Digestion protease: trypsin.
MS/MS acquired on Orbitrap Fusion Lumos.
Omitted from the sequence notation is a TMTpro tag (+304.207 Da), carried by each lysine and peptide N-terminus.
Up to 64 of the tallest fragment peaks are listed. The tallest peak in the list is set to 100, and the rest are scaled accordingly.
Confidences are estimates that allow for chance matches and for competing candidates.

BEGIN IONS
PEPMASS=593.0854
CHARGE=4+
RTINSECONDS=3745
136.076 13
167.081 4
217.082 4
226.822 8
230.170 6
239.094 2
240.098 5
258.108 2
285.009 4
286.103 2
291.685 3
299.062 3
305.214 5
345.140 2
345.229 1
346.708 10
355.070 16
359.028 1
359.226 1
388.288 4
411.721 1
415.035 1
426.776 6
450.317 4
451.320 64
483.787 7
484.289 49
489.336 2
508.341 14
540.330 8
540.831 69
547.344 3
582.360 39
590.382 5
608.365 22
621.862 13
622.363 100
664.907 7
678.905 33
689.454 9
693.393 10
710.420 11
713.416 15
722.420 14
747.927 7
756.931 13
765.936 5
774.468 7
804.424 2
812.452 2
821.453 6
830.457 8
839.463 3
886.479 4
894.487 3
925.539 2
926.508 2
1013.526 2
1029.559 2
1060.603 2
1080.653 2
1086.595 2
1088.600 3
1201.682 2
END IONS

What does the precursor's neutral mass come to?
(m/z − 1.00728) × 4 = 2368.312 Da.

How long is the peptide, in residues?
The peptide is 12 residues long.

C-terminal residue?
Lysine (K)

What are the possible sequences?
- KDDLYLSSEQMK [0.99]

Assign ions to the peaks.
136.076 [Imm-Y], 217.082 [internal SE], 240.098 [internal EQ-H2O], 258.108 [internal EQ], 291.685 [y2 2+], 305.214 [cleaved tag], 345.140 [internal SEQ], 411.721 [y4-NH3 2+], 426.776 [b2 2+], 451.320 [y1], 484.289 [b3 2+], 540.831 [b4 2+], 582.360 [y2], 622.363 [b5 2+], 678.905 [b6 2+], 693.393 [y3-NH3], 710.420 [y3], 713.416 [b7-H2O 2+], 722.420 [b7 2+], 756.931 [b8-H2O 2+], 765.936 [b8 2+], 821.453 [y4-H2O], 830.457 [b9 2+], 839.463 [y4], 894.487 [b10 2+], 1013.526 [y6], 1080.653 [b4]

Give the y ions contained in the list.
y1, y2, y3, y4 and y6.

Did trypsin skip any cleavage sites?
1 found, after K1.

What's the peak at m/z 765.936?
The ion at m/z 765.936 is b8 2+, corresponding to the first 8 residues (KDDLYLSS), charge 2+.